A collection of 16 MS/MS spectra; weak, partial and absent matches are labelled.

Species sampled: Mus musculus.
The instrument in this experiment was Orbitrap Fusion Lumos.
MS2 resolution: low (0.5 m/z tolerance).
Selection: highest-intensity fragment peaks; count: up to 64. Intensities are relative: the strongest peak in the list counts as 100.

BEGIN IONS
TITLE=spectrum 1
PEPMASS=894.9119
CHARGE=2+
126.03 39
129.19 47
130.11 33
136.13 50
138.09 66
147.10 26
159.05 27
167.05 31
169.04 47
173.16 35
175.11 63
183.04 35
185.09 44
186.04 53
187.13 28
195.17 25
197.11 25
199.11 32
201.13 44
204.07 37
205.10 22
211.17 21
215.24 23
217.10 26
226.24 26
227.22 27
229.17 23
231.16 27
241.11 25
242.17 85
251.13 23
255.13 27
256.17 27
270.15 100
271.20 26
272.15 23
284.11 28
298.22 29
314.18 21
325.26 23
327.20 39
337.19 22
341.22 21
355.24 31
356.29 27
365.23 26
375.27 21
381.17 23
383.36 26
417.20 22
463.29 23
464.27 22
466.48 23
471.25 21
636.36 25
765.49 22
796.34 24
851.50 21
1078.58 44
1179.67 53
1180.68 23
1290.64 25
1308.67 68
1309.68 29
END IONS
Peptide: SS[+79.9663]LIETGQGAEGGFSLR
Est. probability: 70%
Not ruled out: S[+79.9663]SLIETGQGAEGGFSLR (confidence 30%)
Same sequence; the site is what is uncertain.
Annotated peaks (first sequence):
y1	175.11
y3	375.27
y6	636.36
y7	765.49
y11	1078.58
y12	1179.67
y13	1308.67
y16 2+	851.50
b2	255.13
y13-H2O	1290.64
b3-H3PO4	270.15
b4-H3PO4	383.36
b4-H2O	463.29
a2	227.22
y12 13C	1180.68
y13 13C	1309.68

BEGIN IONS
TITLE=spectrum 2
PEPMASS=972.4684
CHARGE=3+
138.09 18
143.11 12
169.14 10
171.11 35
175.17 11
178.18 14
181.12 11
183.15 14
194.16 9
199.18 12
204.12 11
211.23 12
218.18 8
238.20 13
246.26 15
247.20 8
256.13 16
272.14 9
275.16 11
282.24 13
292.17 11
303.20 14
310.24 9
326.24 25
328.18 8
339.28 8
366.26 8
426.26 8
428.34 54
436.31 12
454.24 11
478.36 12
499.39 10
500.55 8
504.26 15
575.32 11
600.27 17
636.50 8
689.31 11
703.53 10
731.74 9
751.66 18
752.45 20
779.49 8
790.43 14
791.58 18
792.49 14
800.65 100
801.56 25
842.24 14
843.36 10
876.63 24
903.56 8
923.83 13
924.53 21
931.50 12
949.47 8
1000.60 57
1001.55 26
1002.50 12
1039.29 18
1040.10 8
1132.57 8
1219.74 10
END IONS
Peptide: no reliable match

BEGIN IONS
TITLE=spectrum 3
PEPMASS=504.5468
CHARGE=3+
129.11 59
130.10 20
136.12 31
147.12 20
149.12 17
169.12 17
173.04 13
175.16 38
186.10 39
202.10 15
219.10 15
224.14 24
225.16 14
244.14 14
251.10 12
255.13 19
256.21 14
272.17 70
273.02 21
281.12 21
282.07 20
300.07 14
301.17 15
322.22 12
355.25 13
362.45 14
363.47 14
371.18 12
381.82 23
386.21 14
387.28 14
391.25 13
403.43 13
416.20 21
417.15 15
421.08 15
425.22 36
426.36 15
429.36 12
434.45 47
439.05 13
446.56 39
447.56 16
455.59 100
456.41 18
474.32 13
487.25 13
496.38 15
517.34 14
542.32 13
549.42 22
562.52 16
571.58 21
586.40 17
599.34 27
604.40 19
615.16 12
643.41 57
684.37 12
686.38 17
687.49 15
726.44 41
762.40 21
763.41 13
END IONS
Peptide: AGGSPASYHGSTS[+79.9663]PR
Est. probability: 85%
Not ruled out: AGGSPASYHGST[+79.9663]SPR (confidence 5%); AGGSPASYHGS[+79.9663]TSPR (confidence 5%)
Same sequence; the site is what is uncertain.
Annotated peaks (first sequence):
y1	175.16
y2	272.17
y6	684.37
b2	129.11
b3	186.10
y6-H3PO4	586.40
y13-H3PO4 2+	643.41
b10-H2O 2+	434.45
b4-H2O or y2-NH3	255.13
immonium Y	136.12

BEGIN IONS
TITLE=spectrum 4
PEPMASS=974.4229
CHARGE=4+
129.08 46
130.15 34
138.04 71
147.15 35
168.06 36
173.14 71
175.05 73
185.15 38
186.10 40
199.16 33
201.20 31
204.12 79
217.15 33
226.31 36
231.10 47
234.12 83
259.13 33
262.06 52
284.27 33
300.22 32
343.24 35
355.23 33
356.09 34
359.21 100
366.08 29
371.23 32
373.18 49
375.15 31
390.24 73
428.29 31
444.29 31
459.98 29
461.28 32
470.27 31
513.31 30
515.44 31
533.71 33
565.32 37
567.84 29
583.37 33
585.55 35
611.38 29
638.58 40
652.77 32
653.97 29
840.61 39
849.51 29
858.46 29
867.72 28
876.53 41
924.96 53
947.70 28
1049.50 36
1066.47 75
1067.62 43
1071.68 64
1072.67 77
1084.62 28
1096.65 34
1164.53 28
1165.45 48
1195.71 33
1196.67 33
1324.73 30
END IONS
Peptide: none found

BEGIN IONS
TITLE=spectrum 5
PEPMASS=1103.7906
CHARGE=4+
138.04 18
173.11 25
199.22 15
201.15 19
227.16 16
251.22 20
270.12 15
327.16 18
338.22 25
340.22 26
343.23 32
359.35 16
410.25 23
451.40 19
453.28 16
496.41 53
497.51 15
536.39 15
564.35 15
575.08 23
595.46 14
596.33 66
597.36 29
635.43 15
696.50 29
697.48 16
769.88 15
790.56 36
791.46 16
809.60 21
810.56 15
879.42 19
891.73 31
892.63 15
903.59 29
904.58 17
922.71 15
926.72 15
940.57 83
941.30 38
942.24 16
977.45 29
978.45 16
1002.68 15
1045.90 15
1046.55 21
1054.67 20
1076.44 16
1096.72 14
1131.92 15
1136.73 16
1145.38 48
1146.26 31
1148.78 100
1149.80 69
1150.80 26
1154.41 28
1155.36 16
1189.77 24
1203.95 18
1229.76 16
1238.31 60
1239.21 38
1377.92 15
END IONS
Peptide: DARPSS[+79.9663]PADVASNSSHGYPNDTVSLASSIATQPELITVHIVK
Est. probability: 75%
Not ruled out: DARPS[+79.9663]SPADVASNSSHGYPNDTVSLASSIATQPELITVHIVK (confidence 25%)
Same sequence; the site is what is uncertain.
Annotated peaks (first sequence):
y3	359.35
y4	496.41
y5	595.46
y6	696.50
y7	809.60
y8	922.71
y10	1148.78
y10 2+	575.08
y12	1377.92
b3	343.23
b9	977.45
b10	1076.44
b18 2+	940.57
b23 2+	1203.95
b6-H3PO4	596.33
b9-H3PO4	879.42
b18-H3PO4 2+	891.73
b21-H3PO4 2+	1054.67
b24-H2O 2+	1238.31
b22 2+ or b23-H3PO4 2+	1154.41
y4 13C	497.51
b6-H3PO4 13C	597.36
y6 13C	697.48
b9 13C	978.45
y10 13C	1149.80

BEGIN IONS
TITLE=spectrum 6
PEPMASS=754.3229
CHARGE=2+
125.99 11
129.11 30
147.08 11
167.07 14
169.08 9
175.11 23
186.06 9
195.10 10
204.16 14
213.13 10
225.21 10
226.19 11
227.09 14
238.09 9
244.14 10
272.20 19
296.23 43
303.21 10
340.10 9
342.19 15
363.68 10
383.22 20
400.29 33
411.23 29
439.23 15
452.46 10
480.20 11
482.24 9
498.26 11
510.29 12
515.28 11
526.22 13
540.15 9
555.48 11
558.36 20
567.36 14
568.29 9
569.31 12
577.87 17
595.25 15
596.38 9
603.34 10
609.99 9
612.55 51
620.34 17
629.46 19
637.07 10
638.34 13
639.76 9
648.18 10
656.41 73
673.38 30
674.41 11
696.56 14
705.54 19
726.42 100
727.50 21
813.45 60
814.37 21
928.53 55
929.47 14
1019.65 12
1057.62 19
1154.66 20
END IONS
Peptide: VSS[+79.9663]PEDSPAGTPQR
Est. probability: 75%
Not ruled out: VS[+79.9663]SPEDSPAGTPQR (confidence 25%)
Same sequence; the site is what is uncertain.
Annotated peaks (first sequence):
y1	175.11
y2	303.21
y3	400.29
y5	558.36
y6	629.46
y7	726.42
y8	813.45
y9	928.53
y10	1057.62
y11	1154.66
y11 2+	577.87
y3-NH3	383.22
y12-H3PO4 2+	612.55
b2-H2O	169.08
b5-H3PO4	482.24
parent-H3PO4 2+	705.54
y7 13C	727.50
y8 13C	814.37
y9 13C	929.47

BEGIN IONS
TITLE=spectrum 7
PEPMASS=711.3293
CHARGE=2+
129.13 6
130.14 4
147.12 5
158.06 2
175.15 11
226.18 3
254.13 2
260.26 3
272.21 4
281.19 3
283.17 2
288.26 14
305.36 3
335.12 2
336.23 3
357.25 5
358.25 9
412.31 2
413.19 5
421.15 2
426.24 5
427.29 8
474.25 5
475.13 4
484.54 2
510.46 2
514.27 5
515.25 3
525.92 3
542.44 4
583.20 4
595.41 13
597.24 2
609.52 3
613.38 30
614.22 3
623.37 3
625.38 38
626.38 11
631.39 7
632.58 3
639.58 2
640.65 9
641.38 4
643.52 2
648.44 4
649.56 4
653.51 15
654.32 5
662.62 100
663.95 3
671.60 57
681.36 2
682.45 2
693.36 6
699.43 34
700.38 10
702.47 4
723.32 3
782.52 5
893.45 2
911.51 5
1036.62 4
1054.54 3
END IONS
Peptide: AAGGRET[+79.9663]PQGELR
Est. probability: 99%
Annotated peaks:
y1	175.15
y2	288.26
y4	474.25
y6	699.43
y11 2+	640.65
b5	413.19
b6	542.44
b7	723.32
y1-NH3	158.06
y6-H2O	681.36
y6-NH3	682.45
y7-H3PO4	782.52
y8-H3PO4	911.51
b7-H3PO4	625.38
b11-H3PO4	1036.62
parent-H3PO4 2+	662.62
b7-H3PO4 13C	626.38
y6 13C	700.38

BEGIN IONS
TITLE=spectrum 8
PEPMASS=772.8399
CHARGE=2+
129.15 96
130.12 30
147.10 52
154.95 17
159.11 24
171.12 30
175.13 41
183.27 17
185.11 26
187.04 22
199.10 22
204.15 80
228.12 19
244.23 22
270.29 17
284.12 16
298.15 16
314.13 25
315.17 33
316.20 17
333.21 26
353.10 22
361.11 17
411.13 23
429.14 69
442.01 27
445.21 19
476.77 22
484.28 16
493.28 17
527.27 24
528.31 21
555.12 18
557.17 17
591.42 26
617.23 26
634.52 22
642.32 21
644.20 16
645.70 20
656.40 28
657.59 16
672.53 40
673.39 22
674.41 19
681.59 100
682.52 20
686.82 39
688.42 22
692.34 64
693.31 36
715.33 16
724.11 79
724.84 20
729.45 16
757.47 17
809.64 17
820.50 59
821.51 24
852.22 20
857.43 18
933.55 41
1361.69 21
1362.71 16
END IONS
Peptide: LS[+79.9663]TDDLKTEEEGK
Est. probability: 55%
Not ruled out: LST[+79.9663]DDLKTEEEGK (confidence 40%)
Same sequence; the site is what is uncertain.
Annotated peaks (first sequence):
y1	147.10
y2	204.15
y3	333.21
y5	591.42
y6	692.34
y7	820.50
y8	933.55
y1-H2O	129.15
y2-NH3	187.04
y3-H2O	315.17
y4-NH3	445.21
b3-H3PO4	284.12
b8-H3PO4 2+	429.14
b9-H3PO4 2+	493.28
parent-H3PO4 2+	724.11
y6 13C	693.31
y7 13C	821.51

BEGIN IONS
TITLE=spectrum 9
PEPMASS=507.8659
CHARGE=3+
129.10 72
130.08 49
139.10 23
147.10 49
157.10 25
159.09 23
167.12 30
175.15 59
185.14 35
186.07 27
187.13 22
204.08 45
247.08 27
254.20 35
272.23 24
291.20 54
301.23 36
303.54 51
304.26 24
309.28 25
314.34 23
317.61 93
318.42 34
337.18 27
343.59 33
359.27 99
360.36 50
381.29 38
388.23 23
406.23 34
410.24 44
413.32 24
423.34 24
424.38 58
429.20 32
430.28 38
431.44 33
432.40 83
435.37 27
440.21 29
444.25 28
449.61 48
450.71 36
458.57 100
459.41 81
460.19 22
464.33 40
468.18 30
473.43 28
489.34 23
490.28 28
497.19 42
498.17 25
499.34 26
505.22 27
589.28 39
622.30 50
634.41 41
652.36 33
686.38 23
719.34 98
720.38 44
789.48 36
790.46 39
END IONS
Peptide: S[+79.9663]PSGGEHAPSEDSGK
Est. probability: 80%
Not ruled out: SPS[+79.9663]GGEHAPSEDSGK (confidence 20%)
Same sequence; the site is what is uncertain.
Annotated peaks (first sequence):
y1	147.10
y2	204.08
y3	291.20
y4	406.23
y6	622.30
y7	719.34
y8	790.46
y9 2+	464.33
y1-H2O	129.10
y4-H2O	388.23
b2-H3PO4	167.12
b2-H2O	247.08
b6-H3PO4	497.19
y7 13C	720.38

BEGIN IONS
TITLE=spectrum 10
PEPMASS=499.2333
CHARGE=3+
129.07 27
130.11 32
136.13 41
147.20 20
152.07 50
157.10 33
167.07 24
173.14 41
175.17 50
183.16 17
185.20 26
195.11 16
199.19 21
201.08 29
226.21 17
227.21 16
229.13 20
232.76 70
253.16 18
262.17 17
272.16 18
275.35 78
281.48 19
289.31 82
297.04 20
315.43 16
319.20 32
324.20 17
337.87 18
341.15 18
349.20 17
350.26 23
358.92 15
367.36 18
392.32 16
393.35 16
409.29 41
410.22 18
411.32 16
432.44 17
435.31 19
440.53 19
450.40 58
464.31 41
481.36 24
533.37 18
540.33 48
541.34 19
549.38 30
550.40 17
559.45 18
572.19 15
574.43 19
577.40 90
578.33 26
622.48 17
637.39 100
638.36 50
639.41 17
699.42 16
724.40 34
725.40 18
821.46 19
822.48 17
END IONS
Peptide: HRTS[+79.9663]LPSPMFSR
Est. probability: 70%
Not ruled out: HRT[+79.9663]SLPSPMFSR (confidence 25%)
Same sequence; the site is what is uncertain.
Annotated peaks (first sequence):
y1	175.17
y2	262.17
y3	409.29
y4	540.33
y5	637.39
y6	724.40
y7	821.46
y1-H2O	157.10
b4-H3PO4	464.31
b4-H3PO4 2+	232.76
b5-H3PO4	577.40
b5-H3PO4 2+	289.31
b6-H3PO4 2+	337.87
a3	367.36
y4 13C	541.34
b5-H3PO4 13C	578.33
y5 13C	638.36
y6 13C	725.40

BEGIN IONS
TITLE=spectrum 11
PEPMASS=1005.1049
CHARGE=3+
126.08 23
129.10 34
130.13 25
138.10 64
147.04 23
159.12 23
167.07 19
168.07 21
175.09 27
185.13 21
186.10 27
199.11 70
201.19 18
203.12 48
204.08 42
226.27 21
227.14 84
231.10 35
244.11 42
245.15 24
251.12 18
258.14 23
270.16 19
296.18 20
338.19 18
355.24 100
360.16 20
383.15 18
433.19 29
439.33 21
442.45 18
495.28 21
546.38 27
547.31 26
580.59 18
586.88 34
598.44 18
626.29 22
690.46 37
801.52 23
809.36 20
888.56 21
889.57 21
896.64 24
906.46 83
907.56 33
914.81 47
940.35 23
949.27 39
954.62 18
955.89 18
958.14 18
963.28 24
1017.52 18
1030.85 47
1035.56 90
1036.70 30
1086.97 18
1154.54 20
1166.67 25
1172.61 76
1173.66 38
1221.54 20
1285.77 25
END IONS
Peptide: TEPEQGTLYS[+79.9663]PEQTSLHESEGSLGNSR
Est. probability: 80%
Not ruled out: TEPEQGTLYSPEQTS[+79.9663]LHESEGSLGNSR (confidence 10%); TEPEQGTLYSPEQT[+79.9663]SLHESEGSLGNSR (confidence 5%)
Same sequence; the site is what is uncertain.
Annotated peaks (first sequence):
y1	175.09
y4	433.19
y5	546.38
y7	690.46
y9	906.46
y10	1035.56
y11	1172.61
y11 2+	586.88
y12	1285.77
y17 2+	914.81
b2	231.10
y9-H2O	888.56
y10-H2O	1017.52
y11-H2O	1154.54
y18-H3PO4 2+	949.27
a2	203.12
y15 2+ or y8-H2O	801.52
y9 13C	907.56
y10 13C	1036.70
y11 13C	1173.66

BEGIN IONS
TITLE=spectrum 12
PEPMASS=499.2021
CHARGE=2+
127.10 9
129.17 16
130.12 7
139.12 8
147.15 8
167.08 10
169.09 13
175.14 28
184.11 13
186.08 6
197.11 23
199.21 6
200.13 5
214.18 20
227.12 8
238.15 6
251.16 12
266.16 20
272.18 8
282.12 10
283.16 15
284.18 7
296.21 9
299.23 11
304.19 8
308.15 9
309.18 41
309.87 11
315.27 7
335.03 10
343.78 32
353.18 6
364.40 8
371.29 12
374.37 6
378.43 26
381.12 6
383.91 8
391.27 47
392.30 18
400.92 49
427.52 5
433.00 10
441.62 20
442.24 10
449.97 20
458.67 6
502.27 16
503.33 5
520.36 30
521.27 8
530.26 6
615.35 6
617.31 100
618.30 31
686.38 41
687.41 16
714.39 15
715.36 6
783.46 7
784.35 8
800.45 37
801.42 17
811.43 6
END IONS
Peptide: VNS[+79.9663]PESER
Est. probability: 99%
Annotated peaks:
y1	175.14
y2	304.19
y3	391.27
y4	520.36
y5	617.31
y5 2+	309.18
y6	784.35
y7 2+	449.97
b2	214.18
b3	381.12
y4-H2O	502.27
y6-H3PO4	686.38
y6-H3PO4 2+	343.78
y7-H3PO4	800.45
y7-H3PO4 2+	400.92
b2-NH3	197.11
b3-H3PO4	283.16
a2	186.08
a3	353.18
y3 13C	392.30
y4 13C	521.27
y5 13C	618.30
y6-H3PO4 13C	687.41
y7-H3PO4 13C	801.42

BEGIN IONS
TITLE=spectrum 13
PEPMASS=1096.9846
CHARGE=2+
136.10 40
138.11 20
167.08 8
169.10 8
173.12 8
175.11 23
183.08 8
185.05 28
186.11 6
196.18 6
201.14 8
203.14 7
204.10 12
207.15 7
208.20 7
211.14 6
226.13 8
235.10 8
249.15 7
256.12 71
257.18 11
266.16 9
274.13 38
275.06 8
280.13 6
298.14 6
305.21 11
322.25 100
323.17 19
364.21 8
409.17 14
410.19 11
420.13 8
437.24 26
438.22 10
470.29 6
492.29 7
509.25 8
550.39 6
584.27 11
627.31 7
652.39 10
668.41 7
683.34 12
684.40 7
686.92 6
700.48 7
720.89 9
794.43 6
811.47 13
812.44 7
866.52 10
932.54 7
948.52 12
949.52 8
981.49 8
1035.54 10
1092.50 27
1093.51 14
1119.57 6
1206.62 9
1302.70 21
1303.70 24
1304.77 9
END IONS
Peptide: DSAYISSS[+79.9663]PLGSHQVFDFR
Est. probability: 60%
Not ruled out: DSAYIS[+79.9663]SSPLGSHQVFDFR (confidence 25%); DSAYISS[+79.9663]SPLGSHQVFDFR (confidence 15%)
Same sequence; the site is what is uncertain.
Annotated peaks (first sequence):
y2	322.25
y4	584.27
y5	683.34
y6	811.47
y7	948.52
y8	1035.54
y9	1092.50
y11	1302.70
b2	203.14
b3	274.13
b5	550.39
y2-NH3	305.21
y6-NH3	794.43
b2-H2O	185.05
b3-H2O	256.12
a4	409.17
y1 or a2	175.11
y3 or b4	437.24
immonium Y	136.10
y5 13C	684.40
y6 13C	812.44
y7 13C	949.52
y9 13C	1093.51

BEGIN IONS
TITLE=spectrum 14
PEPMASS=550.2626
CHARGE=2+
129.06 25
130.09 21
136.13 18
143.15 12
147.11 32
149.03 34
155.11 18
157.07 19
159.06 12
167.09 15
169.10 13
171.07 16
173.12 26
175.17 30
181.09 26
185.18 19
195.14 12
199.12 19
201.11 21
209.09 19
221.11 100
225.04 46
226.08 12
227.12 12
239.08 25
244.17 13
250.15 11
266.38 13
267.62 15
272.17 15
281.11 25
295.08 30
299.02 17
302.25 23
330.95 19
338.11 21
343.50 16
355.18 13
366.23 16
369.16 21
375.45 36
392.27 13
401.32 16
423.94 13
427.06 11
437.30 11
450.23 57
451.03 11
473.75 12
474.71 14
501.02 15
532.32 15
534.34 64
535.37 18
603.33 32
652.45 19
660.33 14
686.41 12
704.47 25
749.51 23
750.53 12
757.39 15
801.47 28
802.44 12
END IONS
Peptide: LSPTS[+79.9663]PVYR
Est. probability: 95%
Annotated peaks:
y1	175.17
y2	338.11
y3	437.30
y4	534.34
y7 2+	450.23
b2	201.11
y1-H2O	157.07
y5-H3PO4	603.33
y6-H3PO4	704.47
y7-H3PO4	801.47
a2	173.12
immonium Y	136.13
y4 13C	535.37

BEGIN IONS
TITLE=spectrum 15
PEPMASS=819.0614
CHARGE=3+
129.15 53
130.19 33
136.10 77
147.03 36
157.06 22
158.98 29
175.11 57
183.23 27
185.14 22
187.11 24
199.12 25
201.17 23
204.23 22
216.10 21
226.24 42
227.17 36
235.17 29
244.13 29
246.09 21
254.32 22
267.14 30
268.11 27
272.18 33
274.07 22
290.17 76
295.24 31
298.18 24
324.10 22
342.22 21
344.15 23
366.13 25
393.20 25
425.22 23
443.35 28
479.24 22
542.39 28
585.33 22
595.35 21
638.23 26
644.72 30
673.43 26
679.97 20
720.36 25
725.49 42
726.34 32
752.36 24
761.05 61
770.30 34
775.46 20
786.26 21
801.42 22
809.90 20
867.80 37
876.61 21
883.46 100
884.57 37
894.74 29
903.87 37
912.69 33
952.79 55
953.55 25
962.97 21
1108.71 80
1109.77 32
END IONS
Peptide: TGMYVATLAGSQS[+79.9663]PKPLMVHMR
Est. probability: 95%
Annotated peaks:
y1	175.11
y3	443.35
y4	542.39
y5	673.43
y7	883.46
y9	1108.71
y14 2+	809.90
y17 2+	952.79
b2	158.98
b3	290.17
y1-H2O	157.06
y13-H3PO4 2+	725.49
a6	595.35
y3-H2O or a4	425.22
y14-H3PO4 2+ or b21 3+	761.05
y6 or b16-H3PO4 2+	786.26
immonium Y	136.10
y7 13C	884.57
y9 13C	1109.77

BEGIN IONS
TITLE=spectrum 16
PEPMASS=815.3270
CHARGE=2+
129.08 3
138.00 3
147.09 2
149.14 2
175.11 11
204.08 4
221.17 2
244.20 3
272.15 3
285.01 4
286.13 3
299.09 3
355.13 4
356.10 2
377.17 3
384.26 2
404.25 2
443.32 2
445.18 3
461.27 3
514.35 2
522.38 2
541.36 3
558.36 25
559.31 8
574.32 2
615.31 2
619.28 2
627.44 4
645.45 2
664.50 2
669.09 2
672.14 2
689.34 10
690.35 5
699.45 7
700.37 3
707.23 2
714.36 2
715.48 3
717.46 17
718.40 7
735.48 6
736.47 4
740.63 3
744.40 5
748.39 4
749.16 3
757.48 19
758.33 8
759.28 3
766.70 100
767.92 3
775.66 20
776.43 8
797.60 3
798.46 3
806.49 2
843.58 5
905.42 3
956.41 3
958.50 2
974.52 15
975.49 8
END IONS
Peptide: SSGGREDSES[+79.9663]PGTQR
Est. probability: 98%
Annotated peaks:
y3	404.25
y4	461.27
y5	558.36
b5	445.18
b6	574.32
b7	689.34
b9	905.42
y4-H2O	443.32
y5-NH3	541.36
y6-H3PO4	627.44
y8-H3PO4	843.58
y9-H3PO4	958.50
b10-H3PO4	974.52
a2	147.09
a3	204.08
a8	748.39
b2 or y1	175.11
parent-H3PO4 2+	766.70
y5 13C	559.31
b7 13C	690.35
b10-H3PO4 13C	975.49